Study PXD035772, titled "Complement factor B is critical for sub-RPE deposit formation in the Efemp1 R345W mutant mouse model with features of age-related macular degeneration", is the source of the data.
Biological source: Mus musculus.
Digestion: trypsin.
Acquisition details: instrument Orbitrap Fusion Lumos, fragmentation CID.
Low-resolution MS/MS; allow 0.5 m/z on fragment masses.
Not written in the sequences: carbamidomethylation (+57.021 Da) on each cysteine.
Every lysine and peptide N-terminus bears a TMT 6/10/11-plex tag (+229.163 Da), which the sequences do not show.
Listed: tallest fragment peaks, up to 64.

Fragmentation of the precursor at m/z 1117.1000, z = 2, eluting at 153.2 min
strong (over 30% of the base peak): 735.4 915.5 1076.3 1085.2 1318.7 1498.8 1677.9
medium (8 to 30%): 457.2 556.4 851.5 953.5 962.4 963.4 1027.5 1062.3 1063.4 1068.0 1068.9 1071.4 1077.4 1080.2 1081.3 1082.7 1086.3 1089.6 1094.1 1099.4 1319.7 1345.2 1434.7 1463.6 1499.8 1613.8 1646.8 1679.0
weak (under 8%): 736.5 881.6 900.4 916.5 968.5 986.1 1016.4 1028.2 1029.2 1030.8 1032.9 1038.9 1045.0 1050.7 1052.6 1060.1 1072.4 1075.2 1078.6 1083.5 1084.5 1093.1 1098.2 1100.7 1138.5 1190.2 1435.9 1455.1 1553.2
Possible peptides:
  NLVPM[+15.9949]DPNGLSDPYVK (0.90)
Chemical formula: C94[13C]8H163N21[15N]2O30S
Error: -0.5 ppm
Matched intensity: 39%
Backbone bonds with an ion: 5 of 15
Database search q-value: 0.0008
From protein: Protein kinase C beta type (Prkcb, P68404)
Protein positions: 182-197
Taxon: Mus musculus
Labelled peaks: 457.2 b2; 556.4 b3; 735.4 y4; 736.5 y4 isotope; 915.5 b6; 916.5 b6 isotope; 1050.7 y7; 1089.6 y8-H2O; 1318.7 y10; 1319.7 y10 isotope; 1498.8 b12; 1499.8 b12 isotope; 1677.9 y13; 1679.0 y13 isotope